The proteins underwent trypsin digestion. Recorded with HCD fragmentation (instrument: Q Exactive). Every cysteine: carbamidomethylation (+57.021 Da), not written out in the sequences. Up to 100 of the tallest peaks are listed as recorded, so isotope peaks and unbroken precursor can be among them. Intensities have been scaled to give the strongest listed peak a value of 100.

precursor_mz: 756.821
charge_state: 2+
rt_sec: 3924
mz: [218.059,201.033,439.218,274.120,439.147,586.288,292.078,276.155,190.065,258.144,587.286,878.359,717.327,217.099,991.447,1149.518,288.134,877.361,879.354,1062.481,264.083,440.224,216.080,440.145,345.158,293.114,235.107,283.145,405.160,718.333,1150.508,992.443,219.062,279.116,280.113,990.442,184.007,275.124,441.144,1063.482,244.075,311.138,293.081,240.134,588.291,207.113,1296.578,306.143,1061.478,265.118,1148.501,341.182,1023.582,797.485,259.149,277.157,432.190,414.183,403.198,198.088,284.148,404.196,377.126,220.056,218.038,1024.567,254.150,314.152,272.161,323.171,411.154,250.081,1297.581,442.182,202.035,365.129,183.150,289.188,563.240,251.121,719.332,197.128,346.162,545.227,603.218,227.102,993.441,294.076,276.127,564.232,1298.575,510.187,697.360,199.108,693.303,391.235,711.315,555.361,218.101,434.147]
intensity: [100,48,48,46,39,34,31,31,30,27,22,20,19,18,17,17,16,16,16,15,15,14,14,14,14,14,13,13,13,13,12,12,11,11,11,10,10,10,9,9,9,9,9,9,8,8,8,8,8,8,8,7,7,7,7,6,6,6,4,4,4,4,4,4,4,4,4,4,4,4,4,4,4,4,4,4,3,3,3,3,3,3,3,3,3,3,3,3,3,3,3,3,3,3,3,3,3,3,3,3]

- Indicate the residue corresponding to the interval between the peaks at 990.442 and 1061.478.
  It works out to 71.036, which fits alanine (A) (residue mass 71.037).

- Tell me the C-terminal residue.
  The residue is lysine (K).

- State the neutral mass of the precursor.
  1511.627 Da, i.e. (m/z − 1.00728) × 2.

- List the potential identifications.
  1. GCFSALCMFYEK (confidence 99%)

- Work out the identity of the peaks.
  276.155  y2
439.218  y3
586.288  y4
717.327  y5
877.361  y6
990.442  y7
1061.478  y8
1148.501  y9
218.059  b2
365.129  b3
258.144  y2-H2O
434.147  b4-H2O
190.065  a2
254.150  internal SAL-H2O
272.161  internal SAL
288.134  internal FSA-H2O
306.143  internal FSA
345.158  internal ALC
405.160  internal LCM
432.190  internal SALC
439.147  internal CMF
442.182  internal MFY
219.062  b2 M+1
259.149  y2-H2O M+1
277.157  y2 M+1
346.162  internal ALC M+1
440.224  y3 M+1
587.286  y4 M+1
588.291  y4 M+2
718.333  y5 M+1
719.332  y5 M+2

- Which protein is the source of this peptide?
  Flagellar attachment zone protein 1 conserved domain-containing protein (LMXM_26_1960, E9AYH6), residues 588 to 599.